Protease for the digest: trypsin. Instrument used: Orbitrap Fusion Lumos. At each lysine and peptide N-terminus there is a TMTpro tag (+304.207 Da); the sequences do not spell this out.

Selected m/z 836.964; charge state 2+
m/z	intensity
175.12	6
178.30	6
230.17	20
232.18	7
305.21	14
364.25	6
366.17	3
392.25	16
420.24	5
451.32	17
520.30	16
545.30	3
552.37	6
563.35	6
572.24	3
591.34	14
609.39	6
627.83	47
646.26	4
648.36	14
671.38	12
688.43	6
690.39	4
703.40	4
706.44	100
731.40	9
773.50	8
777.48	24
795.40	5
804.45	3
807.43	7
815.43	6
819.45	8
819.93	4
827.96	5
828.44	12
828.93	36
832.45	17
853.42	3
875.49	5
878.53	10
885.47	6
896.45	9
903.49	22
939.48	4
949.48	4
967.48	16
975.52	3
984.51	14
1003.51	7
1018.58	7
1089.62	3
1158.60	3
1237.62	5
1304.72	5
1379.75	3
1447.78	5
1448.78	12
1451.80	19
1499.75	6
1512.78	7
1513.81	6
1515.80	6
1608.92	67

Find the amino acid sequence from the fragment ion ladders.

Precursor record: m/z 836.964 | charge 2+ | neutral mass 1671.913 Da.

y ions, from the C-terminus, starting at water plus a proton (19.018):
y1 451.32: +432.30 = K(+304.21)
y2 552.37: +101.05 = T
y3 609.39: +57.02 = G
y4 706.44: +97.05 = P
y5 777.48: +71.04 = A
y6 878.53: +101.05 = T
Gap from the last y ion to MH+: 794.39 = unidentified residues

b ladder as read from the N-terminus, with a proton (1.007) as the base:
b1 392.25: +391.24 = S with the terminal +304.21
b2 520.30: +128.05 = Q
b3 591.34: +71.04 = A
b4 648.36: +57.02 = G
b5 795.40: +147.04 = M(+15.99)
b6 896.45: +101.05 = T
b7 967.48: +71.03 = A

The peptide matched here is SQAGM(ox)TAPGTK; its mass is calculated as 1671.911 Da.

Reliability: 99%
Ions assigned: whole tag = 305.21, a1+ = 364.25, b1+ = 392.25, y1+ = 451.32, b2+ = 520.30, y2+ = 552.37, a3+ = 563.35, b3+ = 591.34, y3+ = 609.39, b4+ = 648.36, y4-H2O+ = 688.43, y4+ = 706.44, b5-CH4SO+ = 731.40, y5+ = 777.48, b5+ = 795.40, p-H2O++ = 827.96, p-NH3++ = 828.44, b6-CH4SO+ = 832.45, y6+ = 878.53, b6+ = 896.45, b7-CH4SO+ = 903.49, a7+ = 939.48, b7-H2O+ = 949.48, b7+ = 967.48, y8-CH4SO+ = 1018.58, y9-CH4SO+ = 1089.62, b10-CH4SO+ = 1158.60